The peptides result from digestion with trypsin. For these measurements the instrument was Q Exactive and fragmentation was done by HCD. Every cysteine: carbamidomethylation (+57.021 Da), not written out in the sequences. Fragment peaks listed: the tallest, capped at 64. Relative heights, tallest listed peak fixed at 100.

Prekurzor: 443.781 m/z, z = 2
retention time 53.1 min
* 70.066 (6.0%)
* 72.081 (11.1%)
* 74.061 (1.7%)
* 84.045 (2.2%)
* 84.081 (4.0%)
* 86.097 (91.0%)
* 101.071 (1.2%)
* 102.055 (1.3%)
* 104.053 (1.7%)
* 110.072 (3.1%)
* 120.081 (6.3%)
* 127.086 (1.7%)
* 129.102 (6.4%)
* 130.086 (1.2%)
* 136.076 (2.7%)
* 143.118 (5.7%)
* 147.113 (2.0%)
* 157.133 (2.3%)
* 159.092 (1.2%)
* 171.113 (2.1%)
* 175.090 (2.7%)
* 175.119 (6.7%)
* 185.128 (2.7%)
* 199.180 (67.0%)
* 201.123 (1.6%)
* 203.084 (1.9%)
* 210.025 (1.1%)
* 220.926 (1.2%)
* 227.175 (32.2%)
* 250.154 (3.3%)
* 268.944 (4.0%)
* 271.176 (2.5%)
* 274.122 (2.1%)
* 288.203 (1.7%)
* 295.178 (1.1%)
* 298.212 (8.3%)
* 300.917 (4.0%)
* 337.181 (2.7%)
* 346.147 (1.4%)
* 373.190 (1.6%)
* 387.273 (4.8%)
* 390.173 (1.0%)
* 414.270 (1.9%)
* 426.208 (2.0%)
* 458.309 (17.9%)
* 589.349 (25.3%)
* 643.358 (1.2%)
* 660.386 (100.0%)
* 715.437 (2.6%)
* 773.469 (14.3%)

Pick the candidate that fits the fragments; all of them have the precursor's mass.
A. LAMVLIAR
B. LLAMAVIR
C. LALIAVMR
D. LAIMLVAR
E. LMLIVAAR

B, peptide LLAMAVIR.

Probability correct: 99%
Assigned peaks:
* 72.081 = immonium V
* 86.097 = immonium L/I
* 104.053 = immonium M
* 143.118 = int. AV-CO
* 157.133 = int. LA-CO
* 171.113 = int. AV
* 175.090 = int. AM-CO
* 175.119 = y1
* 185.128 = int. LA
* 199.180 = a2
* 203.084 = int. AM
* 227.175 = b2
* 271.176 = y2-NH3
* 274.122 = int. AMA
* 288.203 = y2
* 295.178 = y5^2
* 298.212 = b3
* 373.190 = int. AMAV
* 387.273 = y3
* 458.309 = y4
* 589.349 = y5
* 643.358 = y6-NH3
* 660.386 = y6
* 773.469 = y7